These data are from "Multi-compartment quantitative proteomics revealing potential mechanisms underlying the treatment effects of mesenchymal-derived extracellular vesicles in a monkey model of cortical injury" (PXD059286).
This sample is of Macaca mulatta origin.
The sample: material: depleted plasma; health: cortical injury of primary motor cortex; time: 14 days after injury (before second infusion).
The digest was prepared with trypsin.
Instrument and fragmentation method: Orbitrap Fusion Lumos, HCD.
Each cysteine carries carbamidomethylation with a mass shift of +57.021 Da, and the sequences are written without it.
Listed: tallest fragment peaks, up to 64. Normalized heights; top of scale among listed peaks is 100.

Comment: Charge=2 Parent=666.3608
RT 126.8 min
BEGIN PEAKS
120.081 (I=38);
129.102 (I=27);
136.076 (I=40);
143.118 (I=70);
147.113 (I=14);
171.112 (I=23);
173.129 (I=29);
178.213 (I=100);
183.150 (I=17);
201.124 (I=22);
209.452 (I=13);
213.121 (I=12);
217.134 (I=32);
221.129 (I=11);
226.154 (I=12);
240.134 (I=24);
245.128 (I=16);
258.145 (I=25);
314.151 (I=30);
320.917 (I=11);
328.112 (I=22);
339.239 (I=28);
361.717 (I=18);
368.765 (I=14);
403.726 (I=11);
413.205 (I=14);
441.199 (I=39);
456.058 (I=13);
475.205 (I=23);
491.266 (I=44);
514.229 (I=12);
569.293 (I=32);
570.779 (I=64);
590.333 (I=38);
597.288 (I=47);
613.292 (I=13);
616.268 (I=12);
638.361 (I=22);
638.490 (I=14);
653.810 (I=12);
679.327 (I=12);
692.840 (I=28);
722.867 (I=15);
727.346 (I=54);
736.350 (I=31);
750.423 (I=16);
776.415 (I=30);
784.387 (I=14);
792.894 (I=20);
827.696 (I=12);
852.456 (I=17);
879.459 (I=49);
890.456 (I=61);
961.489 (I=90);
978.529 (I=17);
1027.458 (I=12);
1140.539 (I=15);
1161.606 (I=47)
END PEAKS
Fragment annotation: 147.11 y1 +K; 491.27 y4 +CLA; 590.33 y5 +V; 776.42 y6 +W; 890.46 y7 +N; 961.49 y8 +A; 1161.61 y10 +SL; 171.11 b2 +GI; 258.15 b3 +S; 129.10 y1-H2O; 201.12 y2-NH3; 240.13 b3-H2O; 143.12 a2
Candidate sequences:
* GISLANWVCLAK, very strong, 99%
Mods: only the fixed ones
Molecular formula: C60H98N16O16S
Intensity explained: 32%
Backbone bonds with an ion: 8 of 11
Source protein: Lysozyme C (LYZ, P30201)
Position in protein: 40-51
Organism: Macaca mulatta
Observed mass: 1330.707 Da